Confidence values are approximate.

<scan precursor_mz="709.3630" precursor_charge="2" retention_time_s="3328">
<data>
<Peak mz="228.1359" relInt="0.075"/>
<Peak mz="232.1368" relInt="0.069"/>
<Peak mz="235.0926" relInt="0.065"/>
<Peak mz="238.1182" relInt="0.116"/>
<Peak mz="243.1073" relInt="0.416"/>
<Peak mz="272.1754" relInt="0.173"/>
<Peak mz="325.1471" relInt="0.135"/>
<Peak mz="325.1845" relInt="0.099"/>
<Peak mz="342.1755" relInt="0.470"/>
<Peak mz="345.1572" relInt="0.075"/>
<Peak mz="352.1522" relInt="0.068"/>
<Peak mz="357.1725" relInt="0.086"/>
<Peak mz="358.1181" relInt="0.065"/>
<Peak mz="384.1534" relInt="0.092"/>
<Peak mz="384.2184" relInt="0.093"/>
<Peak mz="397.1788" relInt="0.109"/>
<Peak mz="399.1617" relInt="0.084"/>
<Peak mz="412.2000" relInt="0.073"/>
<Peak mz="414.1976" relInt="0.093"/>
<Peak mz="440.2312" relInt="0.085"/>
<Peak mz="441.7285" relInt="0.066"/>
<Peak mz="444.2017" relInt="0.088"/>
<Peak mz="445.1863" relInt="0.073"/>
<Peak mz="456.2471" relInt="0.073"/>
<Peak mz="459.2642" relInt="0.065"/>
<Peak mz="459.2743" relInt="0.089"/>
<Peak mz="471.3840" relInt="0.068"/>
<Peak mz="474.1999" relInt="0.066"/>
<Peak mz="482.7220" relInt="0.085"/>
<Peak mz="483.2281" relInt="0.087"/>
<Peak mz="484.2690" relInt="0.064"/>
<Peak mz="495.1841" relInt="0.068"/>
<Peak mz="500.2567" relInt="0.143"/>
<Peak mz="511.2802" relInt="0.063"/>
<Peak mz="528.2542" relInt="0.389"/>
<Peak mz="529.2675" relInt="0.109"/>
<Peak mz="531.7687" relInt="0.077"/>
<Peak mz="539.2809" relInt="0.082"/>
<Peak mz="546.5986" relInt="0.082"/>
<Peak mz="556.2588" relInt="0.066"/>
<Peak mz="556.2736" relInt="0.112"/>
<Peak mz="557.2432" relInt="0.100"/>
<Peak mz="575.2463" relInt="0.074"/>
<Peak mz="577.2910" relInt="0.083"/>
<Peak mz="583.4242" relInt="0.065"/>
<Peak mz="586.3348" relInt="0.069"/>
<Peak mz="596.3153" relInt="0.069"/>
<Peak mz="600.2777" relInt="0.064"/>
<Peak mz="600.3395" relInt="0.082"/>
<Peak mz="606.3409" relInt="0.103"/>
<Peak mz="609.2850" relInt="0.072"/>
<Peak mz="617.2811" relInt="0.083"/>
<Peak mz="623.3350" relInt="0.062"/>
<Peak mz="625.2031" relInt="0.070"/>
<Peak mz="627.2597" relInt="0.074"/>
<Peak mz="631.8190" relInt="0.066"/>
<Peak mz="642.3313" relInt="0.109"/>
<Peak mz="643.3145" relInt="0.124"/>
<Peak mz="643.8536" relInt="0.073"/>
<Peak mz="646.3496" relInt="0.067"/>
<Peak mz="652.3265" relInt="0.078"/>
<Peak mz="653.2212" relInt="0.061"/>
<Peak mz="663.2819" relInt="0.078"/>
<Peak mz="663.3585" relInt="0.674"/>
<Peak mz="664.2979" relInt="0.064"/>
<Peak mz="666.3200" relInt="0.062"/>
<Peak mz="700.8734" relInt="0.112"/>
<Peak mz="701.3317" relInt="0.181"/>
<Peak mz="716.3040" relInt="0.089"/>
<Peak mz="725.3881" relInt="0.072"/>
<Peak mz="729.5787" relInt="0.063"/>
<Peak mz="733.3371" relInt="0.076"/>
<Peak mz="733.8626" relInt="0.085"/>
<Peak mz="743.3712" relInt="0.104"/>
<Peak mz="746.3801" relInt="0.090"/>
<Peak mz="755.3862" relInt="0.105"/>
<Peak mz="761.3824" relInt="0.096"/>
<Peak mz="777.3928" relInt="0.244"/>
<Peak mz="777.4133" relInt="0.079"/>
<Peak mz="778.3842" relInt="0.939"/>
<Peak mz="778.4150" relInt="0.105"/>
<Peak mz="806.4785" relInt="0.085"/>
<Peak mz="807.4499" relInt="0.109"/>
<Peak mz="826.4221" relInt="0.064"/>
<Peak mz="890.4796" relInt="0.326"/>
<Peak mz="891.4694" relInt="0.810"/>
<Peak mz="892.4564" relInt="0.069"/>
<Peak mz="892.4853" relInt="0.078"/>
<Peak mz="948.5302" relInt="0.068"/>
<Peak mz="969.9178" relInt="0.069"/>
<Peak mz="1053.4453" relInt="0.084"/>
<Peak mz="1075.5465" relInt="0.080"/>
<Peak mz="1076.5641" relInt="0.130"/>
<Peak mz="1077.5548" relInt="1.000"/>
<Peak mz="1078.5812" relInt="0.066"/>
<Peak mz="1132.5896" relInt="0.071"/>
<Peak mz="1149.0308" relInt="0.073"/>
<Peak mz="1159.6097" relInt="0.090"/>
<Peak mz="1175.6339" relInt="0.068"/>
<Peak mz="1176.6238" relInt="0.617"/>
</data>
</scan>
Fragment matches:
y2	232.1368
b2	243.1073
b3-NH3	325.1471
b3	342.1755
y4	459.2642
a4	500.2567
b4	528.2542
y5	606.3409
b5-H2O	623.3350
y6	663.3585
b6	755.3862
y7	777.3928
y8	890.4796
y9	1076.5641
y10	1175.6339
Possible sequences:
- [Carbamidomethyl]-GQVWINGFNLGR	40%

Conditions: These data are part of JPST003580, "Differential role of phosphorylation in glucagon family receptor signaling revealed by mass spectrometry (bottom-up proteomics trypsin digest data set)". In terms of species, the sample is from Homo sapiens. Sample conditions: strain: FreeStyle 293-F; material: cells; treatment: vehicle (DMSO); time: 10 min. The protease here was trypsin.